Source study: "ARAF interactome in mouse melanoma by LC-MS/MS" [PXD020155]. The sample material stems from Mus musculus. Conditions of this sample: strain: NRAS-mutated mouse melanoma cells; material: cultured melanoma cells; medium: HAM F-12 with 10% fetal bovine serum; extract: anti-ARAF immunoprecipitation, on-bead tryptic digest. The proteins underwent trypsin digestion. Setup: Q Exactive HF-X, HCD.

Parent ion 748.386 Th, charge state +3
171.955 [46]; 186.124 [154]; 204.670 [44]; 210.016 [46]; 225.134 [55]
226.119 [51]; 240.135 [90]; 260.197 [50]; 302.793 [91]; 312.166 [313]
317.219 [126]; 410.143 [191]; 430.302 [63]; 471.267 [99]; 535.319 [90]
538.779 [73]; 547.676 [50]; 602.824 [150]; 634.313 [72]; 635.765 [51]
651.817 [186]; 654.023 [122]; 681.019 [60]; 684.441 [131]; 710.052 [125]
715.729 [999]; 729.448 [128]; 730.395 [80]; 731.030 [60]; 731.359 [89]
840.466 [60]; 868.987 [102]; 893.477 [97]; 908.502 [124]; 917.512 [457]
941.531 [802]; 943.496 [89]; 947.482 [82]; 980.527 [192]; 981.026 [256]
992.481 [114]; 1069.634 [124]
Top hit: GKGS(ph)PGPQGAKEKPDGELLGIK (probable)
Mods: phosphorylation on S4
Monoisotopic mass: 2242.1359 Da
Explained intensity: 79%
Bonds covered: 10 of 21
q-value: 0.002
From protein: Treacle protein (Tcof1, O08784)
Position in protein: 1239-1260
Precursor neutral mass: 2242.136 Da
Stretches of unproven order: G1-K2, G3-S4, P7-E12, P14-D15, G16-L18, I21-K22
Interpreted peaks: 715.729 (precursor-H3PO4+++), 941.531 (y9), 917.512 (y18++), 312.166 (b4-H3PO4), 981.026 (y20-H3PO4++ isotope), 980.527 (y20-H3PO4++), 410.143 (b4), 651.817 (b13++), 186.124 (b2), 602.824 (b13-H3PO4++), 729.448 (y7), 317.219 (y3), 908.502 (y18-H2O++), 1069.634 (y10), 992.481 (b20++), 868.987 (y17++), 471.267 (y9++), 535.319 (y10++), 943.496 (b20-H3PO4++), 538.779 (b12-H3PO4++), 430.302 (y4), 840.466 (y16++), 225.134 (b3-H2O), 226.119 (b3-NH3), 260.197 (y2)